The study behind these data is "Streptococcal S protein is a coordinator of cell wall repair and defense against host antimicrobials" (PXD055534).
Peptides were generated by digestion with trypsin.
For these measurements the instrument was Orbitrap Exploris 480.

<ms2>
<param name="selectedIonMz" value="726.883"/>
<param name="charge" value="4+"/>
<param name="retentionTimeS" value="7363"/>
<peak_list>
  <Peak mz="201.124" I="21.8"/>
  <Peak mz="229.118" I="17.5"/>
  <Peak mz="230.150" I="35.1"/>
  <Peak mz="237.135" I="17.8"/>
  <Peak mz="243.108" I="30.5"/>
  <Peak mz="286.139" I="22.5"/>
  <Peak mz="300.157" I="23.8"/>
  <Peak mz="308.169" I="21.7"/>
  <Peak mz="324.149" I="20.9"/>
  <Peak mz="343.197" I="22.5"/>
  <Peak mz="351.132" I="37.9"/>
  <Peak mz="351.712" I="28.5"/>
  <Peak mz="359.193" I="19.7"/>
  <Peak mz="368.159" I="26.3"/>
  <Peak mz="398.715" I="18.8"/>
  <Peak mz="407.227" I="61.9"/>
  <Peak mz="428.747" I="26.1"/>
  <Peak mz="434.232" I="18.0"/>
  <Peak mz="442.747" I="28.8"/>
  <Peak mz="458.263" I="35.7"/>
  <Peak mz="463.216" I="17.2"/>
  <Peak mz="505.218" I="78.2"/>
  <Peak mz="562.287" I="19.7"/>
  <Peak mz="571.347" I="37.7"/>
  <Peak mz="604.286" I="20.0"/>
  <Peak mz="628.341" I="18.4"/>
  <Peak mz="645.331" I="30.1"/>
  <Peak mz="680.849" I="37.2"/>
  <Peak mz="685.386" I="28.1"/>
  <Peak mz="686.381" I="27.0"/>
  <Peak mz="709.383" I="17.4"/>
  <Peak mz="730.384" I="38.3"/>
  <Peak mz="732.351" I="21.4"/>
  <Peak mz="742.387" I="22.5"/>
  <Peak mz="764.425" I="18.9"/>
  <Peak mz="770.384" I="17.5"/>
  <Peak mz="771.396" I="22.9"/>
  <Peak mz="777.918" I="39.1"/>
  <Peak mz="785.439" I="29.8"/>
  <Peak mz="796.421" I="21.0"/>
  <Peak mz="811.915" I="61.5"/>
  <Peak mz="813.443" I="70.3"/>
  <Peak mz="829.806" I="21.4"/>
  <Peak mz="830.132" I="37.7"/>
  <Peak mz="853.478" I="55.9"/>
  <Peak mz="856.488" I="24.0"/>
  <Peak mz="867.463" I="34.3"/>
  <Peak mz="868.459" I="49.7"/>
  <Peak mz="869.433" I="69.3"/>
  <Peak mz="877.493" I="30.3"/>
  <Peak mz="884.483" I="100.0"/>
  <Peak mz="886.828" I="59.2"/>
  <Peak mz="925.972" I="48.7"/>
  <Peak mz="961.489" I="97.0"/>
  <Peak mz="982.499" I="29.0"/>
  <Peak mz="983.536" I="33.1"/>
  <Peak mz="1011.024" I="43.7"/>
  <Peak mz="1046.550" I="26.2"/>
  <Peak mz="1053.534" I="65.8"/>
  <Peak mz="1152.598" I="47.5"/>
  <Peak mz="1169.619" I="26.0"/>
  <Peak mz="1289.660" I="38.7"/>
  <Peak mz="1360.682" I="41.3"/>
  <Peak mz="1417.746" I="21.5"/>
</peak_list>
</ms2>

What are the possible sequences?
TKEVLNQAVADLYVAHVALHQVHWY - 0.99

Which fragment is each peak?
| m/z | ion |
|---|---|
| 201.12 | int EV-CO |
| 229.12 | int EV |
| 230.15 | b2 |
| 237.14 | int HV |
| 243.11 | int NQ |
| 286.14 | int VAD |
| 300.16 | int ADL |
| 308.17 | int VAH |
| 343.20 | b6^2 |
| 359.19 | b3 |
| 368.16 | y2 |
| 398.72 | b7-NH3^2 |
| 407.23 | b7^2 |
| 434.23 | b8-NH3^2 |
| 442.75 | b8^2 |
| 458.26 | b4 |
| 463.22 | int ADLY |
| 505.22 | y3 |
| 571.35 | b5 |
| 604.29 | y4 |
| 645.33 | y10^2 |
| 680.85 | y11^2 |
| 685.39 | b6 |
| 730.38 | y12^2 |
| 732.35 | y5 |
| 796.42 | b7-NH3 |
| 811.92 | y13^2 |
| 813.44 | b7 |
| 856.49 | a8 |
| 867.46 | b8-NH3 |
| 868.46 | y14^2 |
| 884.48 | b8 |
| 925.97 | y15^2 |
| 961.49 | y16^2 |
| 982.50 | y7 |
| 983.54 | b9 |
| 1011.02 | y17^2 |
| 1046.55 | y18^2 |
| 1053.53 | y8 |
| 1152.60 | y9 |
| 1169.62 | b11 |
| 1289.66 | y10 |
| 1360.68 | y11 |

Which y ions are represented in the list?
y2, y3, y4, y5, y7, y8, y9, y10, y11, y12, y13, y14, y15, y16, y17 and y18.

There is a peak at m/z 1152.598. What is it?
Peak m/z 1152.598 -> y9: the last 9 residues (VALHQVHWY), charge 1+.

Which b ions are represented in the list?
b2, b3, b4, b5, b6, b7, b8, b9 and b11.

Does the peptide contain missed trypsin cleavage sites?
1 in total, after K2.